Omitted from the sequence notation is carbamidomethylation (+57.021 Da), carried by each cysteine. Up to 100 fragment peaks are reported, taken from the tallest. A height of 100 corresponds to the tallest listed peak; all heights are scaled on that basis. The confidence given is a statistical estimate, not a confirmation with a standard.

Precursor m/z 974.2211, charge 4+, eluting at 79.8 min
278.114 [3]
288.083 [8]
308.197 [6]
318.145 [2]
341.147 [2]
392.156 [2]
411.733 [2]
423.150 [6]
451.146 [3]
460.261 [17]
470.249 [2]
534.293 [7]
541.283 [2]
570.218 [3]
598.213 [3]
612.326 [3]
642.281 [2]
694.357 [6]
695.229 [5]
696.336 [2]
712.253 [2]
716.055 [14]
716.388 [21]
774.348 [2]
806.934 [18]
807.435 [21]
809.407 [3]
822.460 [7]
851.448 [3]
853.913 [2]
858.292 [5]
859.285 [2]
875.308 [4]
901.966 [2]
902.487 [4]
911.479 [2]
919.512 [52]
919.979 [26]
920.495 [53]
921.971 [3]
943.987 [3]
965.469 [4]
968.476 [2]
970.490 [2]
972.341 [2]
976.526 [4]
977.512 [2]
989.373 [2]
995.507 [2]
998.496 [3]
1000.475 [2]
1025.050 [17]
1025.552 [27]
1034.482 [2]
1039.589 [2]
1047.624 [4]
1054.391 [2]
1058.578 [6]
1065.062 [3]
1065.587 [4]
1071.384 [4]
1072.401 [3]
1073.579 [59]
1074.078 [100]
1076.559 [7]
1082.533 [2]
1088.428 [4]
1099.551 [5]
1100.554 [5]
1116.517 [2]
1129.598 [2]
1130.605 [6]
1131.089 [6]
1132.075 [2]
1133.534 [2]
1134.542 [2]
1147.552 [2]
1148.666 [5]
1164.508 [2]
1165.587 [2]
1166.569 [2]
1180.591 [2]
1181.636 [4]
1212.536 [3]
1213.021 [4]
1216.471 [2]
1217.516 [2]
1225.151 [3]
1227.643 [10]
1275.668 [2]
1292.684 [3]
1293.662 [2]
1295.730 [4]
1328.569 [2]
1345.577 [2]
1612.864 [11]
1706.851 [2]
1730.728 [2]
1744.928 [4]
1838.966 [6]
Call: GDDYFNYNVQQTSTN[Deamidated]PPLPEPGYFTKPPIAAHASR
Confidence in the match: favoured
Next best: GDDYFNYNVQQTSTNPPLPEPGYFTKPPIAAHASR isolated at M+1 - outside chance
The 1 Da shift has two readings: isotope or deamidation.
From protein: E3 SUMO-protein ligase RanBP2 (RANBP2, P49792)
Location: 958-992
Observed mass: 3892.855 Da
Fragment matches (first sequence): 278.11 [NY internal]; 288.08 [b3]; 308.20 [PPL internal]; 318.15 [PGY internal]; 392.16 [NYN internal]; 411.73 [y8^2]; 423.15 [a4]; 451.15 [b4]; 460.26 [y9^2]; 470.25 [y4]; 534.29 [PPLPE internal]; 541.28 [y5]; 570.22 [a5]; 598.21 [b5]; 612.33 [y6]; 694.36 [PGYFTK internal]; 695.23 [b6-NH3]; 712.25 [b6]; 716.06 [y20^3]; 716.39 [y20^3+i]; 806.93 [y15^2]; 807.44 [y15^2+i]; 822.46 [y8]; 858.29 [b7-NH3]; 875.31 [b7]; 902.49 [y9-NH3]; 911.48 [y17-NH3^2]; 919.51 [y9]; 919.98 [y17^2]; 972.34 [b8-NH3]; 976.53 [y18^2]; 989.37 [b8]; 1025.05 [y19^2]; 1025.55 [y19^2+i]; 1047.62 [y10]; 1065.06 [y20-NH3^2]; 1071.38 [b9-NH3]; 1073.58 [y20^2]; 1074.08 [y20^2+i]; 1088.43 [b9]; 1099.55 [y30^3]; 1131.09 [y21^2]; 1148.67 [y11]; 1181.64 [y22^2]; 1216.47 [b10]; 1225.15 [y23^2]; 1275.67 [y24^2]; 1295.73 [y12]; 1612.86 [y15]; 1838.97 [y17]

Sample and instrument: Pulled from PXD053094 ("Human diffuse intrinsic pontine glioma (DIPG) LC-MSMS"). Origin (species): Homo sapiens. The digesting enzyme was trypsin. Measured on Q Exactive HF (HCD).